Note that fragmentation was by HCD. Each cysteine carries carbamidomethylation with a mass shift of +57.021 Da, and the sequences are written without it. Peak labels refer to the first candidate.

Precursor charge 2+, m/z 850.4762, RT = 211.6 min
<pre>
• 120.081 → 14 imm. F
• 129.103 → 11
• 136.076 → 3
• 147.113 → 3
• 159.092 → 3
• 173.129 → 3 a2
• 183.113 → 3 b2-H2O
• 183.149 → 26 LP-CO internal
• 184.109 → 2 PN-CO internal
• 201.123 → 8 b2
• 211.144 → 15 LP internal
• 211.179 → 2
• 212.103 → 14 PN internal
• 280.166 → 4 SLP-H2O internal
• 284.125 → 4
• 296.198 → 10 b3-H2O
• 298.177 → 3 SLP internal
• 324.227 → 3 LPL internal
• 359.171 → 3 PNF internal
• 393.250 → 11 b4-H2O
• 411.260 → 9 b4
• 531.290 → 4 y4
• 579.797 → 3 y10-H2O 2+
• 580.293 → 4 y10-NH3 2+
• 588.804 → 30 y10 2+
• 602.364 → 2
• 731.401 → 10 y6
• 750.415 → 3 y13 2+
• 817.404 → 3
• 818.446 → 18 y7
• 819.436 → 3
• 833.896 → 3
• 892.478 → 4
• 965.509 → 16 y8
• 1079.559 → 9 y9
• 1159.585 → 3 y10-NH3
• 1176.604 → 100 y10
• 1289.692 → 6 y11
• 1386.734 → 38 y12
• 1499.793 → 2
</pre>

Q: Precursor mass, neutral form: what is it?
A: In daltons, 1698.938, from (m/z − 1.00728) × 2.

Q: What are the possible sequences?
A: ISLPLPNFSSLNLRE (confident, 99%)

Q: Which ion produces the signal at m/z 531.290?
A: Peak at m/z 531.290, assigned y4: the last 4 residues (NLRE), charge 1+.